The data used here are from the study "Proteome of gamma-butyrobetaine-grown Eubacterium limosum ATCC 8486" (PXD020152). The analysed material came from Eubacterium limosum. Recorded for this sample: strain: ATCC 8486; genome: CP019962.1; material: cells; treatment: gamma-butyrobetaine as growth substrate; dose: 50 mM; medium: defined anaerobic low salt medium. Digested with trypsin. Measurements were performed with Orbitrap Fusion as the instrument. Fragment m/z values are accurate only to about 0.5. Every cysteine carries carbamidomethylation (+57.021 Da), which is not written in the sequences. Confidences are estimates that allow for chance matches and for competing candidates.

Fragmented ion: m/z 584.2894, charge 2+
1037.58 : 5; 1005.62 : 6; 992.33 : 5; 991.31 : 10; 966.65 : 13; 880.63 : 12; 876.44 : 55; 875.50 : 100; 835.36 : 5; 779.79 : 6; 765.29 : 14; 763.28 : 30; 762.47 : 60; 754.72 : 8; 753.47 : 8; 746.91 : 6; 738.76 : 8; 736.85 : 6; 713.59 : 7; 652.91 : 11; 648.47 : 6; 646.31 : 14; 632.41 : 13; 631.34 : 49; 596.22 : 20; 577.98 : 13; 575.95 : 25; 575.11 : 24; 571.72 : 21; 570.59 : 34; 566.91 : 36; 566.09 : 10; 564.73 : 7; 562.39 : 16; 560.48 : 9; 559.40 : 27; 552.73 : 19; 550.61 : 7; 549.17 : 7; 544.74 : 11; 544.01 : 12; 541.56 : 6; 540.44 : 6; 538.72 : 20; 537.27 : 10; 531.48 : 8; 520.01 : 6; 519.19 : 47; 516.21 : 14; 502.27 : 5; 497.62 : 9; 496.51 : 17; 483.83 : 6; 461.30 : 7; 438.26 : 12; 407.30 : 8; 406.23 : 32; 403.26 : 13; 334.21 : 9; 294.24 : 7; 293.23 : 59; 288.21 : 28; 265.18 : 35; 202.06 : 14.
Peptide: YELMDIDLR
How sure: confident, 99%
Calculated monoisotopic mass: 1166.5642 Da | Mass error: +0.1 ppm
Interpreted peaks:
1037.58 : 5 unknown; 1005.62 : 6 unknown; 992.33 : 5 unknown; 991.31 : 10 unknown; 966.65 : 13 unknown; 880.63 : 12 unknown; 876.44 : 55 y7 isotope; 875.50 : 100 y7; 835.36 : 5 unknown; 779.79 : 6 unknown; 765.29 : 14 b6; 763.28 : 30 y6 isotope; 762.47 : 60 y6; 754.72 : 8 unknown; 753.47 : 8 unknown; 746.91 : 6 unknown; 738.76 : 8 unknown; 736.85 : 6 unknown; 713.59 : 7 unknown; 652.91 : 11 unknown; 648.47 : 6 unknown; 646.31 : 14 unknown; 632.41 : 13 y5 isotope; 631.34 : 49 y5; 596.22 : 20 unknown; 577.98 : 13 unknown; 575.95 : 25 unknown; 575.11 : 24 parent-H2O^2; 571.72 : 21 unknown; 570.59 : 34 unknown; 566.91 : 36 unknown; 566.09 : 10 unknown; 564.73 : 7 unknown; 562.39 : 16 unknown; 560.48 : 9 unknown; 559.40 : 27 unknown; 552.73 : 19 unknown; 550.61 : 7 unknown; 549.17 : 7 unknown; 544.74 : 11 unknown; 544.01 : 12 unknown; 541.56 : 6 unknown; 540.44 : 6 unknown; 538.72 : 20 unknown; 537.27 : 10 b4; 531.48 : 8 unknown; 520.01 : 6 b4-H2O isotope; 519.19 : 47 b4-H2O; 516.21 : 14 y4; 502.27 : 5 unknown; 497.62 : 9 unknown; 496.51 : 17 unknown; 483.83 : 6 unknown; 461.30 : 7 unknown; 438.26 : 12 y7^2; 407.30 : 8 b3 isotope; 406.23 : 32 b3; 403.26 : 13 y3; 334.21 : 9 unknown; 294.24 : 7 unknown; 293.23 : 59 b2; 288.21 : 28 y2; 265.18 : 35 a2; 202.06 : 14 unknown.